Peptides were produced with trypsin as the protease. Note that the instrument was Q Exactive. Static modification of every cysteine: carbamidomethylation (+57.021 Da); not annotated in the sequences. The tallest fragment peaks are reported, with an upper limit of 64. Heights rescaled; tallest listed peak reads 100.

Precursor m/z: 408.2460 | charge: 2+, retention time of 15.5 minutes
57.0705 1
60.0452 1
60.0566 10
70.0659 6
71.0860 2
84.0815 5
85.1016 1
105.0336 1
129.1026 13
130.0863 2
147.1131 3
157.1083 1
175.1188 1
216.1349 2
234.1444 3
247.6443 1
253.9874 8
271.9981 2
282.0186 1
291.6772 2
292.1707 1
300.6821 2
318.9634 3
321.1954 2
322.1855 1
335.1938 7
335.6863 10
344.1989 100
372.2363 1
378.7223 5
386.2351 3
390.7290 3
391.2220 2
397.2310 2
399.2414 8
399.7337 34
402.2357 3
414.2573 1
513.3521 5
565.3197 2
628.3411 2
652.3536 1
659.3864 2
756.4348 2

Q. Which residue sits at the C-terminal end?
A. K = lysine.

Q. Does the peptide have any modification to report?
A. No reportable modification.

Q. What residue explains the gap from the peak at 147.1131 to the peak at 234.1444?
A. It works out to 87.0313, which fits serine (S) (residue mass 87.0320).

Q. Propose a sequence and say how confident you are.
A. {"RTRPASK": "high"}

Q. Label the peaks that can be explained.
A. 147.1131 = y1; 234.1444 = y2; 402.2357 = y4; 659.3864 = y6; 414.2573 = b3; 291.6772 = b5 2+; 335.1938 = b6 2+; 129.1026 = y1-H2O; 130.0863 = y1-NH3; 216.1349 = y2-H2O; 397.2310 = b3-NH3; 247.6443 = b4-NH3 2+; 565.3197 = b5-NH3; 652.3536 = b6-NH3; 399.2414 = parent-H2O 2+; 399.7337 = parent-NH3 2+; 60.0452 = immonium S; 70.0659 = immonium P; 84.0815 = immonium K-NH3

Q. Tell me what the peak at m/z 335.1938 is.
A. The peak at m/z 335.1938 is assigned to b6 2+, which represents the first 6 residues (RTRPAS), charge 2+.